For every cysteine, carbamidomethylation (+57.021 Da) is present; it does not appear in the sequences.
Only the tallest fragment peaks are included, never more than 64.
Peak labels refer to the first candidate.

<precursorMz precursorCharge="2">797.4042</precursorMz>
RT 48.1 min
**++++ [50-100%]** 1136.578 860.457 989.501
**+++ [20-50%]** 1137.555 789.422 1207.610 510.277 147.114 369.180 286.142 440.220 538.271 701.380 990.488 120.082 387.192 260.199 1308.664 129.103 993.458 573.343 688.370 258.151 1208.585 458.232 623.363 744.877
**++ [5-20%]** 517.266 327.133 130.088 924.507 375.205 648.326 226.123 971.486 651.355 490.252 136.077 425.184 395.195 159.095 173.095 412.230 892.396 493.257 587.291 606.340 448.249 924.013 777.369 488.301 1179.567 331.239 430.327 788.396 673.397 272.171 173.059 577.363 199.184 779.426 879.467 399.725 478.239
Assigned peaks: y1 +K 147.11 | y2 +I 260.20 | y3 +A 331.24 | y5 +NQ 573.34 | y6 +D 688.37 | y7 +T 789.42 | y8 +A 860.46 | y9 +E 989.50 | y10 +F 1136.58 | y11 +A 1207.61 | y12 +T 1308.66 | b2 +DG 173.06 | b3 +L 286.14 | b4 +T 387.19 | b5 +A 458.23 | y1-H2O 129.10 | y1-NH3 130.09 | y9-H2O 971.49 | b4-H2O 369.18 | b5-H2O 440.22 | b6-H2O 587.29 | a3 258.15 | prec-H2O^2 788.40 | internal TA 173.10 | imm F 120.08
Interpretation: DGLTAFEATDNQAIK - very strong
PTMs: none
Molecular formula: C68H108N18O26
Precursor mass error: +16.1 ppm
Cleavages seen: 12 of 14
From protein: Myotrophin (MTPN, P58546)
Residues: 100-114
Species: Homo sapiens
Specificity: one end was not made by the enzyme
Residues the ladder does not order: D1-G2, N11-Q12

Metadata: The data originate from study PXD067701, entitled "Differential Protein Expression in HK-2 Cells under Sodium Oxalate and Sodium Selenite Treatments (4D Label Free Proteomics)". organism=Homo sapiens. Protease used: trypsin. For these measurements the instrument was Q Exactive and fragmentation was done by HCD.